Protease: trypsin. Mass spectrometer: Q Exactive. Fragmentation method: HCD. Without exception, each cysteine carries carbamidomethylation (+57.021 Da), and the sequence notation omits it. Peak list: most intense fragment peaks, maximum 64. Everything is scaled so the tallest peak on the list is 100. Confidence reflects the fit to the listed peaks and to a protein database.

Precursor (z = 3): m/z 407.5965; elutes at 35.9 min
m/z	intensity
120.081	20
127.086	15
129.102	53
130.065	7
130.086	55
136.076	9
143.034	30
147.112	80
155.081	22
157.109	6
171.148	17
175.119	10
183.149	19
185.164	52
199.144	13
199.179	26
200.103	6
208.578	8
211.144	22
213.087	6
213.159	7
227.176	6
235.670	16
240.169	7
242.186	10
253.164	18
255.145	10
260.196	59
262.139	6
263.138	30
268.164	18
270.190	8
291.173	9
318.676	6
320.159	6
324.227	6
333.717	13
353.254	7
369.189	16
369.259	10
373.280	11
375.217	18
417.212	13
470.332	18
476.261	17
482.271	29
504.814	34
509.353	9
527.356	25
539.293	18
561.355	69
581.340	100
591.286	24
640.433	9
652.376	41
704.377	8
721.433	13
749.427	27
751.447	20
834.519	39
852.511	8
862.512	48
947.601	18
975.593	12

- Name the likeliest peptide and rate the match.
  1. VIRPDIGPIIK (prob. 0.99)

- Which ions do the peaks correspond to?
  127.09,internal-GP-CO
129.10,y1-H2O+
130.09,y1-NH3+
147.11,y1+
155.08,internal-GP
183.15,internal-PI-CO
185.16,a2+
199.18,internal-II-CO
211.14,internal-PI
213.09,internal-PD
213.16,b2+
227.18,internal-II
235.67,y4++
242.19,y2-H2O+
260.20,y2+
268.16,internal-IGP
270.19,internal-IR
291.17,b5++
324.23,internal-PII
369.19,internal-RPD
369.26,b3+
373.28,y3+
470.33,y4+
482.27,internal-IRPD
504.81,y9++
527.36,y5+
561.36,y10++
581.34,b5+
640.43,y6+
751.45,b7+
852.51,y8+